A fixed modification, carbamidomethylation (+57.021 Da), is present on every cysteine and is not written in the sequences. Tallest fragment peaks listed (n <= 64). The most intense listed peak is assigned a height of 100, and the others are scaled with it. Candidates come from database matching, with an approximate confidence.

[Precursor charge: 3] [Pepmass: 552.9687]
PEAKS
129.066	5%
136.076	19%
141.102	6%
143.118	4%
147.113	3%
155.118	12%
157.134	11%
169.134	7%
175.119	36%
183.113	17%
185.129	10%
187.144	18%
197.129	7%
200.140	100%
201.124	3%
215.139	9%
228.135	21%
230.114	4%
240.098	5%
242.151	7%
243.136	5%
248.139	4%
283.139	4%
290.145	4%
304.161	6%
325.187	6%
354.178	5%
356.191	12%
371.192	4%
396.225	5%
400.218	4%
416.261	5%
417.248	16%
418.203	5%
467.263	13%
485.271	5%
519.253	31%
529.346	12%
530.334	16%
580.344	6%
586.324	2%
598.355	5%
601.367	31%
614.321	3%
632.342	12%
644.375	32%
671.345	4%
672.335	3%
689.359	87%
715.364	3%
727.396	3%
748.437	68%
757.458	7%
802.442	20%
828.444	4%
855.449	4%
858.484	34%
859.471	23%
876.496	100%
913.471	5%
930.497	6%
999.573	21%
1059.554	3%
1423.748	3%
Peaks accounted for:
m/z 175.119: y1
m/z 290.145: y2
m/z 418.203: y3
m/z 519.253: y4
m/z 632.342: y5
m/z 689.359: y6
m/z 802.442: y7
m/z 930.497: y8
m/z 1059.554: y9
m/z 185.129: b2
m/z 485.271: b6
m/z 598.355: b7
m/z 727.396: b8
m/z 855.449: b9
m/z 614.321: y5-H2O
m/z 671.345: y6-H2O
m/z 672.335: y6-NH3
m/z 913.471: y8-NH3
m/z 467.263: b6-H2O
m/z 580.344: b7-H2O
m/z 157.134: a2
m/z 230.114: int GAT
m/z 371.192: int LEQ
m/z 400.218: int GLTQ
Top hit: IAAGATLEQLGLTQDR (99%)
Modifications: none
Formula: C70H121N21O25
Calculated monoisotopic mass: 1655.8842 Da
Mass error: +0.0 ppm
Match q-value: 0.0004
Neutral mass: 1655.884 Da
Order not shown by the fragments: I1-A2, A3-T6

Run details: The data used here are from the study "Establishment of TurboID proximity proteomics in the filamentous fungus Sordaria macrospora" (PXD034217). Material from Sordaria macrospora was analysed. Digestion was done with trypsin. Tandem mass spectra were obtained on Q Exactive HF. Note that fragments of known charge are reported as if singly charged.